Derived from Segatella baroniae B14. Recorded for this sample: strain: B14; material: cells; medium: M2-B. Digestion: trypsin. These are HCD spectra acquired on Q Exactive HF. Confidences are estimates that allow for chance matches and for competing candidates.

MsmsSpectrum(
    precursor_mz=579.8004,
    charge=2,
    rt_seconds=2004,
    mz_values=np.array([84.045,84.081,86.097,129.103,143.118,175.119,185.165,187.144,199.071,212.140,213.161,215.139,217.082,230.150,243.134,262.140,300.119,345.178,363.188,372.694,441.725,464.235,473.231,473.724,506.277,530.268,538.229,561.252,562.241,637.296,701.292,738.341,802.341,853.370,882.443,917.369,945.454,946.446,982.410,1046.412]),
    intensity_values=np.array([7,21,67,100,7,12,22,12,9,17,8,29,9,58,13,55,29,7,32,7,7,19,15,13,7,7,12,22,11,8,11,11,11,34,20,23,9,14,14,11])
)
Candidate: VLSDTHAM(ox)LR - confident
Molecular formula: C48H83N15O16S
Monoisotopic mass: 1157.5863 Da
Matched intensity: 23%
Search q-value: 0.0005
Taxon: Segatella baroniae
Neutral mass: 1157.586 Da
Order not shown by the fragments: S3-D4, T5-H6, A7-L9
Annotation: 86.10 is imm. L/I, 175.12 is y(1), 185.17 is a(2), 213.16 is b(2), 372.69 is y(6)^2, 441.73 is y(8)-CH4SO^2, 473.72 is y(8)^2, 506.28 is y(4), 530.27 is y(9)^2, 882.44 is y(8)-CH4SO, 946.45 is y(8)
Looks chimeric with: IEDTYTM(ox)DR, 2+, precursor 580.25. Ions: 243.13 is b(2), 538.23 is y(4), 701.29 is y(5), 802.34 is y(6), 917.37 is y(7), 1046.41 is y(8)